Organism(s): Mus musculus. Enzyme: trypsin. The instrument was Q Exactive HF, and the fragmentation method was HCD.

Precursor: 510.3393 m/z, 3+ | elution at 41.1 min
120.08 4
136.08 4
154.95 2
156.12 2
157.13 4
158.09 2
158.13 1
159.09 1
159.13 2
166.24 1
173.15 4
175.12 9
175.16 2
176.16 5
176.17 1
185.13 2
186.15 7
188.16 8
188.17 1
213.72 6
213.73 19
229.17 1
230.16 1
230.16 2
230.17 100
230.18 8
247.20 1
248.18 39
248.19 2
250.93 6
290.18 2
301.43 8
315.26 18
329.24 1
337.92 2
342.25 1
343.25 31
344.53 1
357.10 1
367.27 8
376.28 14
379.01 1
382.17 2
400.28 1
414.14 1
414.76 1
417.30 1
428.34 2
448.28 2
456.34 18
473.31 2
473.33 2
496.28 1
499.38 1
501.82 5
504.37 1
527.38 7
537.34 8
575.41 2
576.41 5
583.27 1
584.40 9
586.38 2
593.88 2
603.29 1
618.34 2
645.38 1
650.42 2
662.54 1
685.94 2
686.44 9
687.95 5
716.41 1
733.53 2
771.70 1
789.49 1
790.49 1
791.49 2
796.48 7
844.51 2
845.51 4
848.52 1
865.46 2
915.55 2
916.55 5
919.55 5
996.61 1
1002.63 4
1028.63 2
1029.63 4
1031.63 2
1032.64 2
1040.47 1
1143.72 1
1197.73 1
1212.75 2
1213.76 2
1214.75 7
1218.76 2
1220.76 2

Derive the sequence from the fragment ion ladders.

Precursor m/z 510.3393, charge 3+, neutral mass 1527.996 Da.

For the y series, read from the C-terminus and start from water plus a proton (19.018):
y1 376.28: +357.26 = K(+229.16)
y2 733.53: +357.25 = K(+229.16)
y ion 1002.63: +269.10 = an unassigned stretch
From the last y ion to the intact peptide (MH+): 526.37 = an unassigned stretch

Stepping through the b ions from the N-terminus, beginning from a proton (1.007):
b1 343.25: +342.24 = L/I with the terminal +229.16
b2 456.34: +113.09 = L/I
b3 527.38: +71.04 = A
b4 584.40: +57.02 = G
b6 796.48: +212.08 = a gap, perhaps D + P
The whole peptide (MH+ - H2O) lies 714.51 above the last b ion, matching tentatively K(+229.16) + K(+229.16)

Putting the steps together: [+229.1629]-LLAG(212.08 Da)K[+229.1629]K[+229.1629]. This is not a full sequence. L is written for L/I.

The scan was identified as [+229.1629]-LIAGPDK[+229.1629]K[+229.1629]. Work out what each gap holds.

The gap of 212.08 is PD, calculated 212.080.
The whole peptide comes to 1527.996 Da, against 1527.996 measured.

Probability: 99%
Annotated peaks: y1 +K[+229.1629] = 376.28, y2 +K[+229.1629] = 733.53, y2^2+ = 367.27, y4^2+ +PD = 473.31, y5 +G = 1002.63, y5^2+ = 501.82, y6^2+ +A = 537.34, y7^2+ +I = 593.88, b1 +[+229.1629]-L = 343.25, b2 +I = 456.34, b3 +A = 527.38, b4 +G = 584.40, b6 +PD = 796.48, a1 = 315.26, a2 = 428.34, a3 = 499.38, cleaved tag = 230.17